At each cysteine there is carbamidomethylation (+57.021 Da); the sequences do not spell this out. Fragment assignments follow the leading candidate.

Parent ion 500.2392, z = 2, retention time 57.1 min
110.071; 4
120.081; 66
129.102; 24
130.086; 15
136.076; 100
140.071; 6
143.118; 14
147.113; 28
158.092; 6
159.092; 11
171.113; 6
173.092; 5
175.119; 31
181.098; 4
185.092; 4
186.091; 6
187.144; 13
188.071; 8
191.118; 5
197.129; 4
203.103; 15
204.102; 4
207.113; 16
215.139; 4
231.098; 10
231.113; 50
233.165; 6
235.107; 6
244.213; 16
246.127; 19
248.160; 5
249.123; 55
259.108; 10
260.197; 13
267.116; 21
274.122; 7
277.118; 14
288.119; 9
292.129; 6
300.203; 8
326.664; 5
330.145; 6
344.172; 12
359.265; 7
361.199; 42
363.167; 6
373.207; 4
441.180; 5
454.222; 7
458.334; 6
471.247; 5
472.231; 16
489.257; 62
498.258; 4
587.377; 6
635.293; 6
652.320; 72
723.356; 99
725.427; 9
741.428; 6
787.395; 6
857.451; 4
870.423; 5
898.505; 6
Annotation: immonium F (120.081) | immonium Y (136.076) | y1-NH3 (158.092) | immonium W (159.092) | y1 (175.119) | internal AY-CO (207.113) | internal AY (235.107) | a2 (249.123) | b2-H2O (259.108) | b2 (277.118) | internal YQ (292.129) | y4^2 (326.664) | b3-H2O (330.145) | y2-NH3 (344.172) | y2 (361.199) | internal AYQ (363.167) | y3-H2O (471.247) | y3-NH3 (472.231) | y3 (489.257) | y4-NH3 (635.293) | y4 (652.320) | y5 (723.356) | y6 (870.423)
Putative IDs:
1. EFAYQWR (confidence 99%)
Mods: none
Chemical formula: C48H62N12O12
Matched intensity: 62%
Backbone bonds with an ion: 6 of 6
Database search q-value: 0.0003
Organism: Entamoeba histolytica

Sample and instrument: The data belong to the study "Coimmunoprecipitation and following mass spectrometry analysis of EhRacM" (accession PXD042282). This sample is of Entamoeba histolytica HM-1:IMSS origin. Experimental condition: strain: HM-1:IMSS; material: trophozoites; genotype: HA-EhRacM overexpression; treatment: DSP crosslinking; medium: BIS medium; extract: anti-HA co-immunoprecipitation eluate. The sample was digested using trypsin. The mass spectrometer used for acquisition was Orbitrap Fusion Lumos.